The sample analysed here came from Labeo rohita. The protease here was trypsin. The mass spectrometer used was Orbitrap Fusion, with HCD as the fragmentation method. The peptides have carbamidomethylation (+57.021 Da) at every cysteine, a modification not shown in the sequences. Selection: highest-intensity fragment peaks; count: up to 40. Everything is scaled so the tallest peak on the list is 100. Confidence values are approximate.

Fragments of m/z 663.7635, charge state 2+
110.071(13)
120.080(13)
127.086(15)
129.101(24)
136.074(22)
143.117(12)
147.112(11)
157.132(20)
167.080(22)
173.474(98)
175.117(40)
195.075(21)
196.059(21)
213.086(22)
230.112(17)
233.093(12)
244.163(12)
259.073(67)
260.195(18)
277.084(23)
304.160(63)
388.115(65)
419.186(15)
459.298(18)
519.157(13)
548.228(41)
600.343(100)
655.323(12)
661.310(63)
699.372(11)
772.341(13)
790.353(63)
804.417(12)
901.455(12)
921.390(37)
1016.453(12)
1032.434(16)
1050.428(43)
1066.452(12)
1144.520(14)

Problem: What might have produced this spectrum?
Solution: EM[Oxidation]EMELEDER (prob. 0.99)

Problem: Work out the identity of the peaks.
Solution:
m/z 175.117: y1
m/z 213.086: b2-CH4SO
m/z 259.073: b2-H2O
m/z 277.084: b2
m/z 304.160: y2
m/z 388.115: b3-H2O
m/z 419.186: y3
m/z 519.157: b4-H2O
m/z 548.228: y4
m/z 661.310: y5
m/z 772.341: y6-H2O
m/z 790.353: y6
m/z 921.390: y7
m/z 1050.428: y8

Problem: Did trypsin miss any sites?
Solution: There are none.

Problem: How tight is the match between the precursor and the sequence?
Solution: Referenced to the computed m/z of 663.7630, the error is +0.7 ppm.

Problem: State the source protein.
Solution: Myosin-9 (H4Q32_011762, A0ABQ8ML25), residues 1562 to 1571 (shared; other genes: 2).

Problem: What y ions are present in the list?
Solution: y1, y2, y3, y4, y5, y6, y7 and y8.